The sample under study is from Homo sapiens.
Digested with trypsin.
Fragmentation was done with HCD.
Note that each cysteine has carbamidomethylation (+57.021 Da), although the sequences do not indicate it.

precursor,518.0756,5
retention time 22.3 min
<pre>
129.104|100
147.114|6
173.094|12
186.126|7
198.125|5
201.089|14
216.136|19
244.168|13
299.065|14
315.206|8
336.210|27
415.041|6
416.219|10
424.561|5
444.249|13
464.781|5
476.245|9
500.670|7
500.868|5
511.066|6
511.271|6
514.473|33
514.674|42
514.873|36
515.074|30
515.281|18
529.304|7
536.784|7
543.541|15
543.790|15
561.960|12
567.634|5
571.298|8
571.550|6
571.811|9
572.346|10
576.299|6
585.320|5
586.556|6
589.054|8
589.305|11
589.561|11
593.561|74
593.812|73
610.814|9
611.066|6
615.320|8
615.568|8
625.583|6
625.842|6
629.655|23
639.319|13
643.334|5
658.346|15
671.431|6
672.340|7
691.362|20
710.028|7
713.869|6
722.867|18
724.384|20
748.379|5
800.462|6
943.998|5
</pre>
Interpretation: SKAEVGKGEQKEEEEKEVKEAPK (confidence 99%)
Elemental formula: C109H184N30O42; Theoretical neutral mass: 2585.3184 Da; Error: +8.9 ppm; Explained intensity: 61%; Bond coverage: 17 of 22; Organism: Homo sapiens; Residues the ladder does not order: A3-E4, G6-K7, G8-E9, Q10-K11
Peak assignments: 129.10: y1-H2O, 147.11: y1, 173.09: int(AE-CO), 186.13: int(GK), 198.13: b2-H2O, 201.09: int(AE), 216.14: b2, 244.17: y2, 315.21: y3, 336.21: y6++, 416.22: b4, 424.56: b12+++, 444.25: y4, 464.78: y8++, 500.67: y22^5, 500.87: y22^5 13C, 514.47: p-H2O^5, 514.67: p-NH3^5, 514.87: p-NH3^5 13C, 515.07: p-NH3^5 13C2, 515.28: b5, 529.30: y9++, 567.63: y14+++, 571.81: b11++, 572.35: y5, 629.66: y16+++, 639.32: b17+++, 658.35: y11++, 672.34: b18+++, 691.36: y18+++, 713.87: y12-H2O++, 722.87: y12++, 724.38: y19+++, 800.46: y7